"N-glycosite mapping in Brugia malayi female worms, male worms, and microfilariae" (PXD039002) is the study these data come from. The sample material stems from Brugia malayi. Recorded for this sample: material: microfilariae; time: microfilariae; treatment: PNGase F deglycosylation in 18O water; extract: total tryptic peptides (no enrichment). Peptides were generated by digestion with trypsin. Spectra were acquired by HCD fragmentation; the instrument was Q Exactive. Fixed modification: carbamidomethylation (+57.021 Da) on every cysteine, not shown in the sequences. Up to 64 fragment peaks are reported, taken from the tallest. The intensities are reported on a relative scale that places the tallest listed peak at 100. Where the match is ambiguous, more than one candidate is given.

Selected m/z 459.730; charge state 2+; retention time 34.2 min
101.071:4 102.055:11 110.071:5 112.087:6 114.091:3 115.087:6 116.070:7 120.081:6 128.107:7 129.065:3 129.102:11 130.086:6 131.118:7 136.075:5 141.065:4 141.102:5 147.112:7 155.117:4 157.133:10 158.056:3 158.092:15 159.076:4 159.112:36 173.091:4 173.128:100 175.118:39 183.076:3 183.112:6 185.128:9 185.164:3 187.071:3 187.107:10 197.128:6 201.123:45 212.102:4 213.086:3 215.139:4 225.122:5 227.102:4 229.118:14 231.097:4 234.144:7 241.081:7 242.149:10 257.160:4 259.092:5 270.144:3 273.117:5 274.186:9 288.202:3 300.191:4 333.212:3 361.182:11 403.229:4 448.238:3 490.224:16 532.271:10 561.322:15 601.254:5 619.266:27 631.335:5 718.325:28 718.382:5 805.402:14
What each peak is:
102.06	E immonium
112.09	R-NH3 immonium
158.09	y1-NH3
159.08	internal AD-CO
173.13	a2
175.12	y1
183.11	b2-H2O
187.07	internal AD
201.12	b2
229.12	internal VE
231.10	internal EE-CO
241.08	internal EE-H2O
259.09	internal EE
273.12	y2-NH3
300.19	b3
361.18	y3
490.22	y4
601.25	y5-H2O
619.27	y5
First choice: SLVEEADR
Confidence: 95%
PTMs: none | Formula: C37H63N11O16 | Calculated monoisotopic mass: 917.4454 Da | Matched intensity: 51% | Bonds covered: 5 of 7